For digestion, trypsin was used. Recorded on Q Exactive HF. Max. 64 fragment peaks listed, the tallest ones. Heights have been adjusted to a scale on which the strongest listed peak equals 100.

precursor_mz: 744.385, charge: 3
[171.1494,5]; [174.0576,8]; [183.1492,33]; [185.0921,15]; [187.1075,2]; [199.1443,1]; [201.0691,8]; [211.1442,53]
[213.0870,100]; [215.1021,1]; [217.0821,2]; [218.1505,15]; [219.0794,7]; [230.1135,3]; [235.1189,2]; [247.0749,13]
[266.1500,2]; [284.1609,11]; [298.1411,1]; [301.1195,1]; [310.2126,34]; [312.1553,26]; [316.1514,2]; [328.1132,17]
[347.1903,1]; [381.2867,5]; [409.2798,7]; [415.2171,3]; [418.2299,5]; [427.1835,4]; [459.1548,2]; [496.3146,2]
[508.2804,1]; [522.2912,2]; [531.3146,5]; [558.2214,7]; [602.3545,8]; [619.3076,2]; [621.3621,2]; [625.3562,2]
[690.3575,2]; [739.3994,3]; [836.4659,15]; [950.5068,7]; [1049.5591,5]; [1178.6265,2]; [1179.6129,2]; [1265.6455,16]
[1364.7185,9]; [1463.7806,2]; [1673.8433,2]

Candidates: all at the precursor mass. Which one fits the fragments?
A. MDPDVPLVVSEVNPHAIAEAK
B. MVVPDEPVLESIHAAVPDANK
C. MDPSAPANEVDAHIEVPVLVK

Answer: A

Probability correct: 99%
Fragment matches: 218.1505: y2, 219.0794: a2, 247.0749: b2, 298.1411: int VSE-H2O, 310.2126: int VPL, 312.1553: int PDV, 316.1514: int VSE, 328.1132: int DPD, 347.1903: y3, 409.2798: int VPLV, 415.2171: int VVSE, 418.2299: y4, 427.1835: int DPDV, 459.1548: b4, 496.3146: int PLVVS, 522.2912: int PDVPL, 531.3146: y5, 558.2214: b5, 602.3545: y6, 621.3621: int PDVPLV, 625.3562: int PLVVSE, 739.3994: y7, 836.4659: y8, 950.5068: y9, 1049.5591: y10, 1178.6265: y11, 1265.6455: y12, 1364.7185: y13, 1463.7806: y14